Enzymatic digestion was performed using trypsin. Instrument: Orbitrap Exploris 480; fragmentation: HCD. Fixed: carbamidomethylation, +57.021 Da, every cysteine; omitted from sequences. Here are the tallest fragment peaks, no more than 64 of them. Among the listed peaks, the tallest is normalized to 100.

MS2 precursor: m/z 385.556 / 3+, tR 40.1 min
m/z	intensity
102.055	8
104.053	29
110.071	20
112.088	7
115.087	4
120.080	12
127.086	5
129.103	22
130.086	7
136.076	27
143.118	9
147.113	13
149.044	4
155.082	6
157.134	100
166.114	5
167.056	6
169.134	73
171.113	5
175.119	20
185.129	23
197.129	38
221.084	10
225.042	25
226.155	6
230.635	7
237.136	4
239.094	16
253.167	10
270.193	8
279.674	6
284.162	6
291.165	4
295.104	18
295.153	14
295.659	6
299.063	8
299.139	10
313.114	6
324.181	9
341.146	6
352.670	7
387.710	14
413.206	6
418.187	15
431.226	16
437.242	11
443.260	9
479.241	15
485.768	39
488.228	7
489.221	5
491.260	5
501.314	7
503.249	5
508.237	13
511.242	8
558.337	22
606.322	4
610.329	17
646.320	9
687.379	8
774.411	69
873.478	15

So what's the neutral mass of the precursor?
The calculation (m/z − 1.00728) × 3 returns 1153.646 Da.

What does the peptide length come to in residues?
Length: 11 residues.

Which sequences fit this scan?
ALPVSEGPTRK
Confidence: 99%

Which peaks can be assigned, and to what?
y1 (147.113), y4 (501.314), y5 (558.337), y5²⁺ (279.674), y6 (687.379), y7 (774.411), y7²⁺ (387.710), y8 (873.478), y8²⁺ (437.242), y9²⁺ (485.768), y9³⁺ (324.181), b2 (185.129), y1-H2O (129.103), y1-NH3 (130.086), a2 (157.134), internal-PVS (284.162), internal-PVSE (413.206), immonium E (102.055), immonium R-NH3 (112.088)